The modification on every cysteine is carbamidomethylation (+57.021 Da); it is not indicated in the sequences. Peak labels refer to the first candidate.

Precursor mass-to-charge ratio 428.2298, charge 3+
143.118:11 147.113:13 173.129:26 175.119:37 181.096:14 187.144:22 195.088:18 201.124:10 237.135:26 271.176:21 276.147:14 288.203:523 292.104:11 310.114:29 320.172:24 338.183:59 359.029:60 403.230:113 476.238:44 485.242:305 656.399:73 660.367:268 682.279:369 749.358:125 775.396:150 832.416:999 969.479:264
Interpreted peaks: internal-TV-CO at 173.129, y1 at 175.119, a2 at 187.144, internal-HG at 195.088, internal-TV at 201.124, internal-VH at 237.135, y2-NH3 at 271.176, y2 at 288.203, internal-HGN(+0.98) at 310.114, internal-TVH-H2O at 320.172, internal-TVH at 338.183, y3 at 403.230, y9-H2O^2 at 476.238, y9^2 at 485.242, y6 at 660.367, b8-H2O at 749.358, y7 at 775.396, y8 at 832.416, y9 at 969.479
Interpretation: ITVHGN(+0.98)GSLDIR (prob. 99%)
Molecular formula: C54H91N17O19 | Calculated monoisotopic mass: 1281.6677 Da | Explained intensity: 84% | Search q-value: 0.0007 | Order not shown by the fragments: I1-V3, G7-L9

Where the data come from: Organism(s): Homo sapiens. Sample conditions: clinical group: ovarian cancer metastasis; extract: ECM enrichment, urea solubilization, trypsin digest. The protease here was trypsin. Acquisition instrument: Q Exactive.